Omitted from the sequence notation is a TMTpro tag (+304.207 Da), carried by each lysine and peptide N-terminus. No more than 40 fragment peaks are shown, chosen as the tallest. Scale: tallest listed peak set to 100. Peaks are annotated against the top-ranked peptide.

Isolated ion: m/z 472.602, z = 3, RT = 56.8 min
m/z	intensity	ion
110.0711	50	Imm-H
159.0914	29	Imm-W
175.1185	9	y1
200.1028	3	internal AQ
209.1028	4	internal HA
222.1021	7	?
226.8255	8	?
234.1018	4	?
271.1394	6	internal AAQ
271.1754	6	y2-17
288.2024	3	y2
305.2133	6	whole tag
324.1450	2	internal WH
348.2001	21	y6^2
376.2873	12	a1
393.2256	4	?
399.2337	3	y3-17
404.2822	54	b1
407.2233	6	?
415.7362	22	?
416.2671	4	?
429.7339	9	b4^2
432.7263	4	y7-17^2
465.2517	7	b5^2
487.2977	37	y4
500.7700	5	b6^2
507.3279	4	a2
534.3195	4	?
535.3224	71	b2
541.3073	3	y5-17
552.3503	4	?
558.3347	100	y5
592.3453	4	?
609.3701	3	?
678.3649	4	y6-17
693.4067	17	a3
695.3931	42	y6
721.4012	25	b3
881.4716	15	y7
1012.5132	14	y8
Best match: VMWHAAQIR
Confidence: near certain, 99%
Chemical formula: C58[13C]7H103N17[15N]2O14S; Calculated monoisotopic mass: 1414.7828 Da; Intensity explained: 89%; Bonds covered: 8 of 8; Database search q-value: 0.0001; Observed mass: 1414.784 Da; Order not shown by the fragments: none

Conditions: The protein sample was treated with trypsin for digestion. Data acquired on Orbitrap Fusion Lumos.